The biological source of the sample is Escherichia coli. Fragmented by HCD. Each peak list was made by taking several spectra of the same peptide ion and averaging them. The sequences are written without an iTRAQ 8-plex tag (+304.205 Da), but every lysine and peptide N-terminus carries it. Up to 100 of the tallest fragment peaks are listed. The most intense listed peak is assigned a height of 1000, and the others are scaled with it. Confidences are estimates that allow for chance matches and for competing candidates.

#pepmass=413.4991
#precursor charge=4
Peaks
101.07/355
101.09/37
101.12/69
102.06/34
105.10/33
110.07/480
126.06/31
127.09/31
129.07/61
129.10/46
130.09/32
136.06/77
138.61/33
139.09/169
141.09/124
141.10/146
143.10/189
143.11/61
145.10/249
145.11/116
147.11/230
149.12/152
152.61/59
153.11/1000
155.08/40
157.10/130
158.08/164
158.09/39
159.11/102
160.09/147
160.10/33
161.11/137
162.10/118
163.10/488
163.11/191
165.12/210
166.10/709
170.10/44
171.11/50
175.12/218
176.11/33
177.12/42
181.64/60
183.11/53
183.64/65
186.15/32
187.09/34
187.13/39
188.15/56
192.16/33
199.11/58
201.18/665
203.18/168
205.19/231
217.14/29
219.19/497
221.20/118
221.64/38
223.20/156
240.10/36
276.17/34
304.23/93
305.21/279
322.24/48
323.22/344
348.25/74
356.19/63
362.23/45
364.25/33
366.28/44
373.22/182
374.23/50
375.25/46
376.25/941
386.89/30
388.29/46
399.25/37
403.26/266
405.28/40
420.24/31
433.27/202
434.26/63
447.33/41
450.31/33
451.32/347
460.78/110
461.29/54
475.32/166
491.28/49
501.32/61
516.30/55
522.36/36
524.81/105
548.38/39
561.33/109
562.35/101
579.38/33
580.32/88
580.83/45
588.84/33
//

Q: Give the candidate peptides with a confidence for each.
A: AVQQN(deam)KPTR
ID confidence: 0.99
Other possibilities: -

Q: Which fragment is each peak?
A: [(101.07, "Imm-Q"), (158.09, "y1-NH3"), (175.12, "y1"), (276.17, "y2"), (305.21, "tag ion"), (348.25, "a1"), (356.19, "y3-NH3"), (373.22, "y3"), (374.23, "y3 iso1"), (376.25, "b1"), (403.26, "y4++"), (447.33, "a2"), (460.78, "y5++"), (475.32, "b2"), (516.30, "y6-NH3++"), (524.81, "y6++"), (580.32, "y7-NH3++"), (580.83, "y7-NH3++ iso1"), (588.84, "y7++")]